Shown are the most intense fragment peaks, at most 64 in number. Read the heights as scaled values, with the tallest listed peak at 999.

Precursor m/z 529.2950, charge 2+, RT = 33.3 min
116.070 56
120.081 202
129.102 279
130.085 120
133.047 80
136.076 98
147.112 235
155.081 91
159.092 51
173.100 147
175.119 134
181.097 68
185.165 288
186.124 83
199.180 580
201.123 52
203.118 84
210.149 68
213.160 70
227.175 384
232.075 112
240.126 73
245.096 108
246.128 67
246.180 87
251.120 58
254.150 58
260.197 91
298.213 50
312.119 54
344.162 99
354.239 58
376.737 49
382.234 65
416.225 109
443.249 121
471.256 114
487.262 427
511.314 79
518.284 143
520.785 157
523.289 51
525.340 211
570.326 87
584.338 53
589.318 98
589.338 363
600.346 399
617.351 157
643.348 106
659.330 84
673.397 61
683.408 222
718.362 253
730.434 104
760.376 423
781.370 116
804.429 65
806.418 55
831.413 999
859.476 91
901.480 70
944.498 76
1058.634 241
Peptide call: LLAC[+57.0215]IASRPG
Match confidence: 0.99
Calculated monoisotopic mass: 1056.5750 Da
Explained intensity: 39%
Bond coverage: 7 of 9
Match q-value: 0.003
Observed mass: 1056.575 Da
Peptide ends: one end was not made by the enzyme
Residues whose order the peaks leave open: S7-R8, P9-G10
Labelled peaks: 416.225 (y4+), 487.262 (y5+ +A), 600.346 (y6+ +I), 760.376 (y7+ +C[+57.0215]), 831.413 (y8+ +A), 944.498 (y9+ +L), 227.175 (b2+ +LL), 298.213 (b3+ +A), 443.249 (b8++), 155.081 (y2-H2O+), 199.180 (a2+), 520.785 (precursor-NH3++)

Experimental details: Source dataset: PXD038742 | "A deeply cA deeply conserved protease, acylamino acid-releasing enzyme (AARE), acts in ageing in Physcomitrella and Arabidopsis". Sample conditions: organism: Physcomitrella patens. Cleavage enzyme: trypsin. Analysis was carried out on Q Exactive.